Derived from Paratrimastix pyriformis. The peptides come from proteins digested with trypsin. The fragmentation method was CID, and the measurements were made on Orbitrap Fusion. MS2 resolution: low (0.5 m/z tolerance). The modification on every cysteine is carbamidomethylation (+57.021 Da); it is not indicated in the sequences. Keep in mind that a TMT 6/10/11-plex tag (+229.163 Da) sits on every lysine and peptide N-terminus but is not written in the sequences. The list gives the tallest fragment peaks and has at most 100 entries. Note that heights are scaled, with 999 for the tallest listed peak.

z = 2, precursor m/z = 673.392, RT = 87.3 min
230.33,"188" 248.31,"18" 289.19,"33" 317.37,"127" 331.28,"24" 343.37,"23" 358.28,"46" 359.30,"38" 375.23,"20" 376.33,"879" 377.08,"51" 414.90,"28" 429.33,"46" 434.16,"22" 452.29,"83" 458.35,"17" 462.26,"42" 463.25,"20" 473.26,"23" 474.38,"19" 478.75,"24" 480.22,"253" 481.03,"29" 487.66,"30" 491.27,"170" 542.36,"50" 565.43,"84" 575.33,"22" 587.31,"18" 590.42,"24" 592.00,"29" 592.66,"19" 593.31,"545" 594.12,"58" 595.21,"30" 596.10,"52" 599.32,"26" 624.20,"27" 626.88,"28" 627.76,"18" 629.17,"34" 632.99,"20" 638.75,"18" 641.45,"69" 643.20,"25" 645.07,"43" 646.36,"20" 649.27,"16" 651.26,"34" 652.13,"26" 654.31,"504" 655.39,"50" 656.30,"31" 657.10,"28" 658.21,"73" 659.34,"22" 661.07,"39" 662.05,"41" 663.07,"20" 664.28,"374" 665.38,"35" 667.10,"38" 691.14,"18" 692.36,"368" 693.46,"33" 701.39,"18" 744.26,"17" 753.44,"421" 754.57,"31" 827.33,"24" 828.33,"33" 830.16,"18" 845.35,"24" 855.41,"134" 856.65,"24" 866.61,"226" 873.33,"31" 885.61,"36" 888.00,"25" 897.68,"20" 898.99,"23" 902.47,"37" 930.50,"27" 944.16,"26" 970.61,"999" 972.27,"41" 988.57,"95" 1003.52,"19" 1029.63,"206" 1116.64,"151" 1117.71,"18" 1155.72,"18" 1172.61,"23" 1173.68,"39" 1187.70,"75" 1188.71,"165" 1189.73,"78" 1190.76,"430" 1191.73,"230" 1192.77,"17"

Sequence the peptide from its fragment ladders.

Precursor (2+) at m/z 673.392: neutral mass 1344.769 Da.

y ladder (C-terminus first), start = water + proton (19.018):
y1 376.33: +357.31 = K(+229.16)
y2 491.27: +114.94 = D
y3 654.31: +163.04 = Y
y4 753.44: +99.13 = V
y5 866.61: +113.17 = L/I
y6 1029.63: +163.02 = Y
From the last y ion to the whole peptide (MH+): 316.15 = S with the terminal +229.16

We read the b series from the N-terminus, starting from a proton (1.007):
b1 317.37: +316.36 = S with the terminal +229.16
b2 480.22: +162.85 = Y
b3 593.31: +113.09 = L/I
b4 692.36: +99.05 = V
b5 855.41: +163.05 = Y
b6 970.61: +115.20 = D
The last b ion falls 357.16 short of MH+ minus water, which corresponds to K(+229.16)

Match: SYLVYDK, calculated mass 1344.769 Da. Caveat: nothing in these steps tells L from I.

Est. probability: 0.99
Peak assignments: y1 (376.33), y2 (491.27), y3 (654.31), y4 (753.44), y5 (866.61), y6 (1029.63), b1 (317.37), b2 (480.22), b3 (593.31), b4 (692.36), b5 (855.41), b6 (970.61), y1-H2O (358.28), y2-H2O (473.26), b2-H2O (462.26), b3-H2O (575.33), a1 (289.19), a2 (452.29), a3 (565.43), precursor-H2O 2+ (664.28), b2 M+1 (481.03), b3 M+1 (594.12), y3 M+1 (655.39), b4 M+1 (693.46), y4 M+1 (754.57)